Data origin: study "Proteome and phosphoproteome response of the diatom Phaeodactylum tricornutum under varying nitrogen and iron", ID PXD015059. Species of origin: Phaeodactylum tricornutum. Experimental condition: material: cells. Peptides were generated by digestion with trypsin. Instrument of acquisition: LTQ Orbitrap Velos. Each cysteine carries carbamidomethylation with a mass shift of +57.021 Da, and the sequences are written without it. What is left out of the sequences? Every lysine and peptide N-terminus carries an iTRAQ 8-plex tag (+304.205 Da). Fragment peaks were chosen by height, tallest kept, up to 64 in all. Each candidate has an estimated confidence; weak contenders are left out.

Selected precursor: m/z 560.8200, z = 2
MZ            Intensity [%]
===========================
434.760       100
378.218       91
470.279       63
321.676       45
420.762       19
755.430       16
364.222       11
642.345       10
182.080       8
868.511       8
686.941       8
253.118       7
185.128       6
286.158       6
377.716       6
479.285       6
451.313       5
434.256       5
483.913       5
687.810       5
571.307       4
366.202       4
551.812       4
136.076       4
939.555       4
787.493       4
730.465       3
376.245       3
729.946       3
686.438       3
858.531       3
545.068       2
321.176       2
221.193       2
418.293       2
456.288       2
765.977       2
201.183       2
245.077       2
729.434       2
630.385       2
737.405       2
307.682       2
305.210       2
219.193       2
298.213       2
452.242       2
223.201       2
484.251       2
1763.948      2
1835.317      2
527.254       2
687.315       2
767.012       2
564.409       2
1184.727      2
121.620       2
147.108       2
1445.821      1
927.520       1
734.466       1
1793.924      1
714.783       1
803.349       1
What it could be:
* EHALLAY	0.99
Chemical formula: C45[13C]7H81N12[15N]O14
Intensity explained: 65%
Backbone bonds with an ion: 6 of 6
Source protein: Elongation factor 1 alpha (Q5EUA2)
Position in protein: 117-123
Taxon: Phaeodactylum tricornutum
Neutral mass: 1119.625 Da
Peptide ends: one end was not made by the enzyme
Stretches of unproven order: none
Peak assignments: Y immonium 136.076, y1 182.080, internal AL 185.128, y2 253.118, internal ALL 298.213, cleaved tag 305.210, y3 366.202, b4²⁺ 378.218, b1 434.256, b5²⁺ 434.760, b6²⁺ 470.279, y4 479.285, p-H2O²⁺ 551.812, b2 571.307, b3 642.345, b4 755.430, b5 868.511, b6 939.555